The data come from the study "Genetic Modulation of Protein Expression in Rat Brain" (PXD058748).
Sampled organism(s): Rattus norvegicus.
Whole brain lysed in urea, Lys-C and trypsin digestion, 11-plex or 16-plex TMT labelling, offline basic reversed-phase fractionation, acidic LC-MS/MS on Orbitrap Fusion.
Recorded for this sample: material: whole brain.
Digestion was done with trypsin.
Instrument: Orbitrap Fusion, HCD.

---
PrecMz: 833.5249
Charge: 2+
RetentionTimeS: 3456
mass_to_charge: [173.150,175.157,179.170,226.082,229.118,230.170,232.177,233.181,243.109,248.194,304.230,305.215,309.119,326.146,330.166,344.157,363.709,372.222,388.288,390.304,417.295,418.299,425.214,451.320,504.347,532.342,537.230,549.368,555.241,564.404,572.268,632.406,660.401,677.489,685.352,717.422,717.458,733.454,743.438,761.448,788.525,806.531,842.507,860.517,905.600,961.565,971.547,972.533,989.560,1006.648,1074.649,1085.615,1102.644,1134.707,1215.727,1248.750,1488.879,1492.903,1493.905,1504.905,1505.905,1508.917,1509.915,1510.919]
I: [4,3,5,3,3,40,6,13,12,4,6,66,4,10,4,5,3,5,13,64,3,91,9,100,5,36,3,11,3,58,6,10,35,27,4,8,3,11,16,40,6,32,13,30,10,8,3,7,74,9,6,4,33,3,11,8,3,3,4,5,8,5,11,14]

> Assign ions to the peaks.
229.118 [int VE], 243.109 [int NQ], 305.215 [intact tag], 326.146 [int NQT-H2O], 330.166 [int TVE], 344.157 [int NQT], 390.304 [a1], 418.299 [b1], 451.320 [y1], 504.347 [a2], 532.342 [b2], 564.404 [y2], 632.406 [a3], 660.401 [b3], 677.489 [y3], 733.454 [a4], 743.438 [b4-H2O], 761.448 [b4], 788.525 [y4-H2O], 806.531 [y4], 842.507 [b5-H2O], 860.517 [b5], 905.600 [y5], 961.565 [a6], 971.547 [b6-H2O], 972.533 [b6-NH3], 989.560 [b6], 1006.648 [y6], 1074.649 [a7], 1085.615 [b7-NH3], 1102.644 [b7], 1134.707 [y7], 1215.727 [b8], 1248.750 [y8]

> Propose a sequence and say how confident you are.
(tmtpro)-INQTVEILK(tmtpro) - 99%

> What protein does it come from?
Septin-5 (Septin5, Q9JJM9), residues 82 to 90 (shared; other genes: 1).